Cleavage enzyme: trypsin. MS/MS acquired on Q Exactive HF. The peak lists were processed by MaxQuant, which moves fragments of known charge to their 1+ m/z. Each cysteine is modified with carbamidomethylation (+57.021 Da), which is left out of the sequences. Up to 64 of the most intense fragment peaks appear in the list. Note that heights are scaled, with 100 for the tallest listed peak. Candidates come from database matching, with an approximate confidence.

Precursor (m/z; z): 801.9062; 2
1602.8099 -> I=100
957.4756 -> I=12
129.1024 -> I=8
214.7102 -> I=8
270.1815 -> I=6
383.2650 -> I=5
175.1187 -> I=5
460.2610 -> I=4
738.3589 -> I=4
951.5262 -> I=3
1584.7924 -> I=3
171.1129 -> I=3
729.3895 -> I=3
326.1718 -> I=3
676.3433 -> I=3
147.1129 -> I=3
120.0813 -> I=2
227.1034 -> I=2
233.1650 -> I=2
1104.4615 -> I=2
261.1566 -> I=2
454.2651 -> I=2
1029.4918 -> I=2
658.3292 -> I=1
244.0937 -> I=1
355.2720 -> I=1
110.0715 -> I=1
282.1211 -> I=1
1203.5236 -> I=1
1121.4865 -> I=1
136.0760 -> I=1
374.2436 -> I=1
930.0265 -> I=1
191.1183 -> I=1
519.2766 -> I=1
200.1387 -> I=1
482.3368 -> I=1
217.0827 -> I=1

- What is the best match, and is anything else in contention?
  VAVLVGESGDTDRER, firm

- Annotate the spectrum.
  171.11 b2, 175.12 y1, 270.18 b3, 355.27 a4, 383.27 b4, 460.26 y3, 482.34 b5, 658.33 y5-H2O, 676.34 y5, 1104.46 y10-NH3, 1121.49 y10, 1203.52 y11-NH3, 1602.81 precursor